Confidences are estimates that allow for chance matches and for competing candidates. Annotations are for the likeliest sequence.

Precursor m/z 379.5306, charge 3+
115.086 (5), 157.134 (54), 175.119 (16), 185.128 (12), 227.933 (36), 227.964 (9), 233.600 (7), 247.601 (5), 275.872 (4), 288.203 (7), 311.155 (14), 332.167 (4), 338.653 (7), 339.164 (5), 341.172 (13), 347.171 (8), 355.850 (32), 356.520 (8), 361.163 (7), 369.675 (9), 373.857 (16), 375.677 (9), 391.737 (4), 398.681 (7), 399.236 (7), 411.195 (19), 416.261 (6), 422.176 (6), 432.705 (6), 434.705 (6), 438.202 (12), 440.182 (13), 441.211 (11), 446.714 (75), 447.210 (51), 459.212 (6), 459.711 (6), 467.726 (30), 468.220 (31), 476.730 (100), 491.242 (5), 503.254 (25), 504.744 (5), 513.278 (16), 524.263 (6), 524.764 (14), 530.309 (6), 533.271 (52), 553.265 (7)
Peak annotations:
mz,ion
175.119,y1 +R
288.203,y2 +L
416.261,y3 +Q
530.309,y4 +N
441.211,y7²⁺ +AE[+37.9469]L
476.730,y8²⁺ +A
533.271,y9²⁺ +L
355.850,y9³⁺
185.128,b2 +AL
399.236,y3-NH3
513.278,y4-NH3
467.726,y8-H2O²⁺
468.220,y8-NH3²⁺
524.263,y9-H2O²⁺
157.134,a2
373.857,precursor-NH3³⁺
First choice: ALAAELNQLR and a calcium ion in place of two protons (+37.947 Da), position not fixed by the fragments [probable]
Measured neutral mass: 1135.570 Da

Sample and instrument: The study's record names Mus musculus and Heterocephalus glaber. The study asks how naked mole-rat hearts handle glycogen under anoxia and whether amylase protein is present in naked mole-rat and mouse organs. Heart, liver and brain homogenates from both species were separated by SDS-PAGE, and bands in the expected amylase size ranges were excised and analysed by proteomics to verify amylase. Sample details: extract: in-gel tryptic digest. The protease here was trypsin. Precursors were fragmented using HCD; instrument: Orbitrap Exploris 480.